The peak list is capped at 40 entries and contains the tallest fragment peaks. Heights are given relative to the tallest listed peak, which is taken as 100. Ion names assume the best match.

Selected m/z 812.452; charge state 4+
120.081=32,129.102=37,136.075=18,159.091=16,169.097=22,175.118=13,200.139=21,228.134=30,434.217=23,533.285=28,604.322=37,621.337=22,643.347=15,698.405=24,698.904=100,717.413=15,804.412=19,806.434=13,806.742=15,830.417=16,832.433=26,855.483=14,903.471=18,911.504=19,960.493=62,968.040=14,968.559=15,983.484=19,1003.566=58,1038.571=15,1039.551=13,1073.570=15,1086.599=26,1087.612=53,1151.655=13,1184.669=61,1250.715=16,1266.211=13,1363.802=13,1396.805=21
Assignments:
169.097 → b2-NH3
175.118 → y1
200.139 → int(IN-CO)
228.134 → int(IN)
434.217 → y3
533.285 → y4
604.322 → y5
621.337 → y12++
717.413 → y6
832.433 → y7
903.471 → y8
911.504 → b18++
960.493 → y9
968.040 → b19++
1003.566 → b20++
1073.570 → y10
1087.612 → b22++
1151.655 → b12
1250.715 → b13
1363.802 → b14
Proposed peptide: KGGPGITQADLLVINKTDLAPAIGADLAVMQR (confident, 99%)
Modified residues: none | Calculated monoisotopic mass: 3245.7806 Da | Share of listed intensity explained: 51% | Bonds covered: 15 of 31 | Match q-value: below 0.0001 | Precursor neutral mass: 3245.779 Da | Order taken from the database: K1-L12, N15-D18, P21-A22, M30-Q31

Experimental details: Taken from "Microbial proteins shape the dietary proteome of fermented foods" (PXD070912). Experimental condition: material: tempeh; extract: SDS lysate, S-Trap tryptic peptides. Cleavage enzyme: trypsin. How were the spectra acquired? On Orbitrap Exploris 480, using HCD.